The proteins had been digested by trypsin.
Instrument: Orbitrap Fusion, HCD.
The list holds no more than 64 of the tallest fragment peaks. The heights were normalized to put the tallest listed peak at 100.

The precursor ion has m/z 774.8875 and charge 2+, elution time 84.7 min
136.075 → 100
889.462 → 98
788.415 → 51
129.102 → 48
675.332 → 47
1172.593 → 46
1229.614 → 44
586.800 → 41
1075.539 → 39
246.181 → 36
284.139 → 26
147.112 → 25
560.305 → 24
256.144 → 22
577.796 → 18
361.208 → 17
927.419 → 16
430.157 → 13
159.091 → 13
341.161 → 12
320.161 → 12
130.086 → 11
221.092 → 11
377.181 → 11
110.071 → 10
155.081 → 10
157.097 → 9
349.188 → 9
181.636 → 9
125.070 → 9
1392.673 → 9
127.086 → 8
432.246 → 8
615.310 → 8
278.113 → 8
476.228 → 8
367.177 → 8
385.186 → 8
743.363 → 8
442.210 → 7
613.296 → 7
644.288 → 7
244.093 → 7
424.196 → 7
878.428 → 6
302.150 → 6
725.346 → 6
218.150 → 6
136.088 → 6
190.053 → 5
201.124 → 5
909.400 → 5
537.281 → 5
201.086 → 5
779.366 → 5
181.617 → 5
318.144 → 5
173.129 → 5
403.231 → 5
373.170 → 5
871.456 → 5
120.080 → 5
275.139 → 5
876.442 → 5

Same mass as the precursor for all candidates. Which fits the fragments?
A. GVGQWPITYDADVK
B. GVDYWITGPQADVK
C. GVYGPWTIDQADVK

The answer is C. Matched b and y ions stand at 6 for A, 7 for B and 17 for C.

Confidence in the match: 0.99
Fragment ions: 127.086 internal GP-28, 129.102 a2, 130.086 y1-17, 136.075 immonium Y, 147.112 y1, 155.081 internal GP, 157.097 b2, 159.091 immonium W, 221.092 internal YG, 244.093 internal DQ, 246.181 y2, 256.144 internal PW-28, 284.139 internal PW, 302.150 b3-18, 318.144 internal YGP, 320.161 b3, 341.161 internal GPW, 349.188 a4, 361.208 y3, 367.177 internal PWT-18, 377.181 b4, 385.186 internal PWT, 430.157 internal DQAD, 432.246 y4, 442.210 internal GPWT, 560.305 y5, 577.796 y10-18^2, 586.800 y10^2, 613.296 internal PWTID, 615.310 y11^2, 675.332 y6, 788.415 y7, 871.456 y8-18, 889.462 y8, 1075.539 y9, 1172.593 y10, 1229.614 y11, 1392.673 y12